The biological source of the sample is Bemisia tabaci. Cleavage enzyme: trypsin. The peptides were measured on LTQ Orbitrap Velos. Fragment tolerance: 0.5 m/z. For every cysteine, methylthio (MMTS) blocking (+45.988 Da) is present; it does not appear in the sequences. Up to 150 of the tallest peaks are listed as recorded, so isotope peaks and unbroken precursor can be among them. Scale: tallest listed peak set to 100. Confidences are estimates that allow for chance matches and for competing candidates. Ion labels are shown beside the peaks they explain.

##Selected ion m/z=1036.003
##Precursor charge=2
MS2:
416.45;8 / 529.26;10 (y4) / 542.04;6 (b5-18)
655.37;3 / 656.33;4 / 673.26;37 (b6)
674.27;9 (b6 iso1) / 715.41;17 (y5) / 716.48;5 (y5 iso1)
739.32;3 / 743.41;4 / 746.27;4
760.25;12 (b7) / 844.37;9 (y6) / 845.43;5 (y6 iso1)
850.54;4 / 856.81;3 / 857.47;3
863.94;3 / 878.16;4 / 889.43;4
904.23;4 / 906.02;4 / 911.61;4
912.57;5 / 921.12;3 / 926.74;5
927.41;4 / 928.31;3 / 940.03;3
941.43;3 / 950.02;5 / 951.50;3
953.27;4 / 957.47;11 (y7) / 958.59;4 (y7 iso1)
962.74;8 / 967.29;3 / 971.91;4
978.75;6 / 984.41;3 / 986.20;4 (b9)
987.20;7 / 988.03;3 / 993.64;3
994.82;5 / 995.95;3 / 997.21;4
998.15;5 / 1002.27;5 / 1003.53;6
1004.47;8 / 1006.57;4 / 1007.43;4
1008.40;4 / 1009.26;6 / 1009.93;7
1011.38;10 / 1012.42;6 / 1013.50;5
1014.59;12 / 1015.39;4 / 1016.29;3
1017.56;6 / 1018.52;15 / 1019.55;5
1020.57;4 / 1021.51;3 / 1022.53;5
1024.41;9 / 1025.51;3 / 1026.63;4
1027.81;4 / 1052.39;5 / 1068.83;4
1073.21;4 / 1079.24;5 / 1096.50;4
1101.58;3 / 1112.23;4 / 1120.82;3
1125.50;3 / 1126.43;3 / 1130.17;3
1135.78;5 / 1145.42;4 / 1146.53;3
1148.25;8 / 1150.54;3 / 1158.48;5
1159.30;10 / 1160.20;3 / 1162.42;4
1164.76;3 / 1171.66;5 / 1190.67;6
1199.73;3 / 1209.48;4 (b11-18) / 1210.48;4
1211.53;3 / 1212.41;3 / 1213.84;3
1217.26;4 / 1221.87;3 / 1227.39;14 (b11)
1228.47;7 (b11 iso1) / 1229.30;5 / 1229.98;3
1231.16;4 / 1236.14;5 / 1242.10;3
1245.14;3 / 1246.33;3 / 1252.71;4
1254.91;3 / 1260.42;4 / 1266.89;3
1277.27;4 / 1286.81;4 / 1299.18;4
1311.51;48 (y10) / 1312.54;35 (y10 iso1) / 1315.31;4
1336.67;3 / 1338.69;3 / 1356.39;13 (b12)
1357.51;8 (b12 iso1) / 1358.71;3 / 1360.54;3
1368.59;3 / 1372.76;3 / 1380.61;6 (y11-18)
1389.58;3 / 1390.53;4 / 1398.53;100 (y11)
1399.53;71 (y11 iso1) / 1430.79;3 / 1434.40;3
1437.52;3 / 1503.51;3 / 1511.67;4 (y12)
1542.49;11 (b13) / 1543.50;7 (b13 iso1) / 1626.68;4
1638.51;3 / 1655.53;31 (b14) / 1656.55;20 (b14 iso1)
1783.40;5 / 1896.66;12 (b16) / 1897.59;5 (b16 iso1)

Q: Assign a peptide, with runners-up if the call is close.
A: (+42.01)-SNDSNISPEQLEWIQLR - confident, 99%

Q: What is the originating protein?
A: HIG1 domain-containing protein (BEMITA_LOCUS14225, A0A9P0AMR1), residues 2 to 18.